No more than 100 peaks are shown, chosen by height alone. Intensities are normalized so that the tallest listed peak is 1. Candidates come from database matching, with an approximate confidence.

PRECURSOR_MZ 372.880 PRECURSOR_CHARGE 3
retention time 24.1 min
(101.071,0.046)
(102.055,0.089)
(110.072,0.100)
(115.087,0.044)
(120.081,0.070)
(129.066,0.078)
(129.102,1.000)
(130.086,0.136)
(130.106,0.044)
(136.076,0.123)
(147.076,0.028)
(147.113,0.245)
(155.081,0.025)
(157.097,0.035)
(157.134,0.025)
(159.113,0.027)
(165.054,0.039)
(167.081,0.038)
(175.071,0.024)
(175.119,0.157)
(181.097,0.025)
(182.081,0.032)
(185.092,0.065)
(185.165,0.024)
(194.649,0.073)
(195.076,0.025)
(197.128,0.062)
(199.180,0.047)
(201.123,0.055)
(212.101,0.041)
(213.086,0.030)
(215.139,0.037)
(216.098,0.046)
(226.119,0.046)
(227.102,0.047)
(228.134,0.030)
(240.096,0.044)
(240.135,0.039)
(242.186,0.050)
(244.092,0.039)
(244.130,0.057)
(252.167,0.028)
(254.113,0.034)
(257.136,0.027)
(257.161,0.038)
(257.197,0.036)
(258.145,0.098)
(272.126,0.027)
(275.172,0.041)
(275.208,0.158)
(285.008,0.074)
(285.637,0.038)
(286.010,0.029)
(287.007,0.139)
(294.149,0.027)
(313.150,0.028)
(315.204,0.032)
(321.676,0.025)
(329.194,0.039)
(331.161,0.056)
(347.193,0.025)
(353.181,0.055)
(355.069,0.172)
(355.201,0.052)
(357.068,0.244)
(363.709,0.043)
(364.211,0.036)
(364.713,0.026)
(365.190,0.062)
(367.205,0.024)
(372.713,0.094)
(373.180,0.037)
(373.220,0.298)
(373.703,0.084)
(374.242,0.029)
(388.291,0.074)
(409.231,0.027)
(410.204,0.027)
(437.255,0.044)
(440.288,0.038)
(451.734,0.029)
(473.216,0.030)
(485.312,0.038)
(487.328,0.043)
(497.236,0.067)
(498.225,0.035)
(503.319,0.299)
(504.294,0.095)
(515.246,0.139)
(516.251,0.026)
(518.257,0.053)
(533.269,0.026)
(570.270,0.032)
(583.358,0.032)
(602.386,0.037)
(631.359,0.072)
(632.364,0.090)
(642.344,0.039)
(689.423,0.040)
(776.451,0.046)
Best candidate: KDPSSVDIKK (0.99)
Calculated mass: 1115.6186 Da
Intensity explained: 40%
Cleavages seen: 8 of 9
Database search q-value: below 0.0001
Protein's organism: Mus musculus
Neutral mass: 1115.618 Da
Stretches of unproven order: K1-D2
Fragment assignments:
- y1-H2O, 129.102
- y1-NH3, 130.086
- y1-H2O iso1, 130.106
- y1, 147.113
- y3^2+, 194.649
- b2-H2O, 226.119
- b2-NH3, 227.102
- b2, 244.130
- int(PSS-H2O), 254.113
- y2-H2O, 257.197
- int(PSS), 272.126
- y2, 275.208
- parent-NH3^3+, 367.205
- y3, 388.291
- b4-H2O, 410.204
- y8^2+, 437.255
- y4-H2O, 485.312
- b5-H2O, 497.236
- b5-NH3, 498.225
- y4, 503.319
- b5, 515.246
- b5 iso1, 516.251
- y5, 602.386
- y6, 689.423
- y7, 776.451

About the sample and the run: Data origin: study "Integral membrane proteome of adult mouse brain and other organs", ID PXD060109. Sample: Mus musculus. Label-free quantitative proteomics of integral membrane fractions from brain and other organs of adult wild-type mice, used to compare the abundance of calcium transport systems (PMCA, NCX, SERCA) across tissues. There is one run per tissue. Recorded for this sample: genotype: wild type; material: spleen; extract: integral membrane fraction (carbonate-extracted); time: adult. Proteins were proteolysed with trypsin.